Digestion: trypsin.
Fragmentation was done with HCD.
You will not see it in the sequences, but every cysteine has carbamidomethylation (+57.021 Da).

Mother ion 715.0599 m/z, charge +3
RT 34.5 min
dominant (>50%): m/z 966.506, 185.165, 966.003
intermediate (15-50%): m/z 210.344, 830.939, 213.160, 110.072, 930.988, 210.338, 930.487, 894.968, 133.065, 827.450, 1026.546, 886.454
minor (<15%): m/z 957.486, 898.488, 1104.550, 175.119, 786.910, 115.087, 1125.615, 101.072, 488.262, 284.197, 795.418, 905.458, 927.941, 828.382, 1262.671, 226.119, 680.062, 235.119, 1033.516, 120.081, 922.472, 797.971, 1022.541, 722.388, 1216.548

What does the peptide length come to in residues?
The peptide is 20 residues long.

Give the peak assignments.
| m/z | ion |
|---|---|
| 175.119 | y1 |
| 827.450 | y7 |
| 898.488 | y8 |
| 1026.546 | y9 |
| 1125.615 | y10 |
| 1262.671 | y11 |
| 795.418 | y14++ |
| 830.939 | y15++ |
| 894.968 | y16++ |
| 930.487 | y17++ |
| 966.003 | y18++ |
| 1022.541 | y19++ |
| 213.160 | b2 |
| 284.197 | b3 |
| 786.910 | y14-NH3++ |
| 886.454 | y16-NH3++ |
| 957.486 | y18-NH3++ |
| 185.165 | a2 |
| 226.119 | PQ internal |
| 101.072 | imm Q |
| 110.072 | imm H |
| 930.988 | y17++ 13C |
| 966.506 | y18++ 13C |

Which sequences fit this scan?
VIAAQAQQAHVQAPQIGAWR - almost certain, 99%

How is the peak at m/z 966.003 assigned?
mz=966.003; ion=y18++; description=the last 18 residues (AAQAQQAHVQAPQIGAWR), charge 2+